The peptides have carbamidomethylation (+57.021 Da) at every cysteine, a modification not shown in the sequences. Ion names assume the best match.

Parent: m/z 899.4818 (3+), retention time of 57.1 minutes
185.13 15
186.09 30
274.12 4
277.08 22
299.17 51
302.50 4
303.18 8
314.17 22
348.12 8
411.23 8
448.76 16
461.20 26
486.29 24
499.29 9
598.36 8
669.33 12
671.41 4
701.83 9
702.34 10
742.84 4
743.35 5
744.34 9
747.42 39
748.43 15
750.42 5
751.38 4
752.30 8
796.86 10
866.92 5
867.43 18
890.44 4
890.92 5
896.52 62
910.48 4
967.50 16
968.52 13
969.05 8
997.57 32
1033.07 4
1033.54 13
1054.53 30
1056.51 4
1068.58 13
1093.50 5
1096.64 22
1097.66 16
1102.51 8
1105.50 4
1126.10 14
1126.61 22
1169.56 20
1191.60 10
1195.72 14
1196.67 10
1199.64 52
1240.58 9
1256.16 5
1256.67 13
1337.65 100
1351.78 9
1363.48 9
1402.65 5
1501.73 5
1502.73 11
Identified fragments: 486.29: y4 | 671.41: y6 | 896.52: y8 | 448.76: y8++ | 997.57: y9 | 499.29: y9++ | 1096.64: y10 | 1195.72: y11 | 598.36: y11++ | 1351.78: y13 | 1033.07: y20++ | 1068.58: y21++ | 1126.10: y22++ | 1199.64: y23++ | 1256.16: y24++ | 186.09: b2 | 299.17: b3 | 1102.51: b11 | 1402.65: b14 | 701.83: b14++ | 1501.73: b15 | 751.38: b15++ | 743.35: b7-H2O | 742.84: b15-NH3++ | 185.13: int. AI | 411.23: int. PQGK | 702.34: b14++ 13C | 1126.61: y22++ 13C | 1256.67: y24++ 13C
Leading candidate: NAIFDAEGNAVKDGVVVTPQGKPLEK (prob. 99%)
Calculated mass: 2695.4181 Da
Precursor error: +2.0 ppm
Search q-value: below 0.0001

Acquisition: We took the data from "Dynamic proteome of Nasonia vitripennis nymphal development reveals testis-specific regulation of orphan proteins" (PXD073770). Biological source: Nasonia vitripennis. The enzyme used for digestion was trypsin. Spectrometer: Q Exactive HF.